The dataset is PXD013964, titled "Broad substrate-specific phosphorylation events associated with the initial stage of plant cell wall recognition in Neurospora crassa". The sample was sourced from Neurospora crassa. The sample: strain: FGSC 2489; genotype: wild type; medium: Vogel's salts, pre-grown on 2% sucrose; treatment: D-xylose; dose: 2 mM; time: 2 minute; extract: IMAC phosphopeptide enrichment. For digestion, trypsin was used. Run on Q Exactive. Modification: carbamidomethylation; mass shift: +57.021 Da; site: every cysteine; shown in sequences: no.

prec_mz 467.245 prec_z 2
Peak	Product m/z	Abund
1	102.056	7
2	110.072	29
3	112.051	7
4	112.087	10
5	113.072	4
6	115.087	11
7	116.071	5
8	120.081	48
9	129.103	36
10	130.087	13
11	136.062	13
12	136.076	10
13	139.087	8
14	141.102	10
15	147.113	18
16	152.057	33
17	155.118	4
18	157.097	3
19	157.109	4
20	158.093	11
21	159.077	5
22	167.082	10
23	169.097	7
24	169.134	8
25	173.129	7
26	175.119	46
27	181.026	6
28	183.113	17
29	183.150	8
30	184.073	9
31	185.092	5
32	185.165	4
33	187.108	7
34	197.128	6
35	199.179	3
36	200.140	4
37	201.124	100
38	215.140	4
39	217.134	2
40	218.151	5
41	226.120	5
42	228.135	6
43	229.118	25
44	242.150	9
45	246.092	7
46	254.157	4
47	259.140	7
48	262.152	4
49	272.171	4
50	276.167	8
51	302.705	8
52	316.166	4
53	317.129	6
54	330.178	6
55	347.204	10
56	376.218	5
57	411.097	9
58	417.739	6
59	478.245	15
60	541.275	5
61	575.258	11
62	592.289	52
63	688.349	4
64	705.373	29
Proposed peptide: DLINMATR
Certainty: 99%
Alternatives: none
Modified residues: none; Molecular formula: C38H68N12O13S; Calculated mass: 932.4750 Da; Intensity explained: 45%; Bonds covered: 6 of 7; Protein match: rRNA 2'-O-methyltransferase fibrillarin (nop-1, Q9HE26); Residues: 201-208; Organism: Neurospora crassa
Peak labels: immonium R-NH3 112.087, y1-H2O 157.109, y1-NH3 158.093, y1 175.119, internal IN-CO 200.140, a2 201.124, internal IN 228.135, b2 229.118, internal NM 246.092, y2-NH3 259.140, y2 276.167, internal NMA 317.129, y3-NH3 330.178, y3 347.204, y4 478.245, y5-NH3 575.258, y5 592.289, y6-NH3 688.349, y6 705.373